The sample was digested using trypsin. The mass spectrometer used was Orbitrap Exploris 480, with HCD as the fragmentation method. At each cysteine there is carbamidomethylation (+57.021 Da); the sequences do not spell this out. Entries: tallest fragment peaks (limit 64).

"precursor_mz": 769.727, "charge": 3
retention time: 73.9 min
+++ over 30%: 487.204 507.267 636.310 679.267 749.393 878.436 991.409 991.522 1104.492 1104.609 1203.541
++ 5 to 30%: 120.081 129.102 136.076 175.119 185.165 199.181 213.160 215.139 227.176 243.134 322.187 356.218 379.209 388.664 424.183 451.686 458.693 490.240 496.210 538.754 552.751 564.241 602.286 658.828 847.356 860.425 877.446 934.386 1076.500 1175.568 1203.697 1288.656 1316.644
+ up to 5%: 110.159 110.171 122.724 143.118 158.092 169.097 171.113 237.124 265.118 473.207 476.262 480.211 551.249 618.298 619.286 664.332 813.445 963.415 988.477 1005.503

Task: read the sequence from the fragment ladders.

The precursor, m/z 769.727 with charge state 3+, has neutral mass 2306.159 Da.

Reading from the C-terminal end, the y series starts at water plus a proton (19.018):
y1 175.119: +156.101 = R
y2 322.187: +147.068 = F
y3 379.209: +57.022 = G
y4 507.267: +128.058 = Q
y5 636.310: +129.043 = E
y6 749.393: +113.083 = L/I
y7 878.436: +129.043 = E
y8 991.522: +113.086 = L/I
y9 1104.609: +113.087 = L/I
From the last y ion up to MH+: 1202.56 = a gap (residues unknown)

b series, N-terminal residue first, counted from a proton (1.007):
b ion 564.241: +563.234 = a gap (residues unknown)
b ion 679.267: +115.026 = D
b ion 847.356: +168.089 = a gap, perhaps A + P
b ion 934.386: +87.030 = S
b ion 991.409: +57.023 = G
b ion 1104.492: +113.083 = L/I
b ion 1316.644: +212.152 = a gap, perhaps L/I + V

Between the cleavages of b 1104.492 and y 1104.609, by the precursor mass: 99.07 = V

So far the sequence reads [563.234]D[168.089]SGLVLLELEQGFR, with masses in place of the unread parts. Mass does not tell L from I, so L stands for either.

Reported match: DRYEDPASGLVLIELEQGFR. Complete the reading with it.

Gap 563.234 -> DRYE (563.234)
Gap 168.089 -> PA (168.090)
Whole peptide: calculated 2306.154 Da, measured 2306.159.

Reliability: confident, 99%
Fragment matches:
  120.08 imm(F)
  136.08 imm(Y)
  143.12 internal-GL-CO
  158.09 y1-NH3
  169.10 internal-PA
  171.11 internal-GL
  175.12 y1
  185.17 internal-LV-CO
  199.18 internal-LI-CO
  213.16 internal-LV
  215.14 internal-IE-CO
  227.18 internal-LI
  243.13 internal-IE
  322.19 y2
  356.22 internal-LIE
  379.21 y3
  388.66 b6++
  424.18 b7++
  458.69 b8-H2O++
  487.20 b9-H2O++
  490.24 y4-NH3
  496.21 b9++
  507.27 y4
  552.75 b10++
  564.24 b4
  602.29 b11++
  618.30 y5-H2O
  619.29 y5-NH3
  636.31 y5
  658.83 b12++
  679.27 b5
  749.39 y6
  847.36 b7
  860.43 y7-H2O
  878.44 y7
  934.39 b8
  963.42 a9
  991.41 b9
  991.52 y8
  1076.50 a10
  1104.49 b10
  1104.61 y9
  1288.66 a12
  1316.64 b12